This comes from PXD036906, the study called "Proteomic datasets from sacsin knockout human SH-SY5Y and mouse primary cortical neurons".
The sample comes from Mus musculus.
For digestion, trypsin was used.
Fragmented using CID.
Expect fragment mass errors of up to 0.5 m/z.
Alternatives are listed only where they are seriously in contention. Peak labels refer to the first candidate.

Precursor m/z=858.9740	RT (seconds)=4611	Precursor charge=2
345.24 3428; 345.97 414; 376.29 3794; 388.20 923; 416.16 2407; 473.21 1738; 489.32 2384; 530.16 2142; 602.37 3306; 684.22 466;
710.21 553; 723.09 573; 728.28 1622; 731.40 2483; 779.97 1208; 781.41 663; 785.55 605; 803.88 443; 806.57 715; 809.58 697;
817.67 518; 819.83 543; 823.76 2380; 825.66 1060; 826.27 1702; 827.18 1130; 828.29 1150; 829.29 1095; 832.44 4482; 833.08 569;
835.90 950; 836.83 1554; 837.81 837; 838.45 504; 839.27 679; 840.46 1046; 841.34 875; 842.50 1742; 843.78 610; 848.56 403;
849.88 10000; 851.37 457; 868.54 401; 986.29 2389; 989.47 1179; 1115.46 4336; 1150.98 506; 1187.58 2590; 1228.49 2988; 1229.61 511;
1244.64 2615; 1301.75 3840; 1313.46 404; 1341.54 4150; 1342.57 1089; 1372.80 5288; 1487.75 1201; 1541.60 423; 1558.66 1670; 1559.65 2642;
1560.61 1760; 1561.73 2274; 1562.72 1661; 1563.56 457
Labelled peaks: y1 +K[TMT6plex] = 376.29, y2 +L = 489.32, y3 +L = 602.37, y4 +E = 731.40, y6 +EE = 989.47, y8 +PT = 1187.58, y9 +G = 1244.64, y10 +G = 1301.75, y11 +A = 1372.80, b1 +[TMT6plex]-D = 345.24, b2 +A = 416.16, b3 +G = 473.21, b4 +G = 530.16, b6 +PT = 728.28, b8 +EE = 986.29, b9 +E = 1115.46, b10 +L = 1228.49, b11 +L = 1341.54, y5-H2O = 842.50, b6-H2O = 710.21, b7-H2O = 839.27, a2 = 388.20, parent-H2O²⁺ = 849.88, b10 iso1 = 1229.61, b11 iso1 = 1342.57
Interpretation: [TMT6plex]-DAGGPTEEELLK[TMT6plex]
ID confidence: almost certain
Other candidates: none found
Modifications: a TMT 6/10/11-plex tag on the N-terminus and a TMT 6/10/11-plex tag on K12; Calculated monoisotopic mass: 1715.9347 Da; Precursor error: -0.7 ppm; Share of listed intensity explained: 62%; Cleavages seen: 9 of 11; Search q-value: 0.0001; Source protein: BTB/POZ domain-containing protein KCTD3 (Kctd3, Q8BFX3); Residues: 584-595; Precursor neutral mass: 1715.933 Da; Stretches of unproven order: P5-T6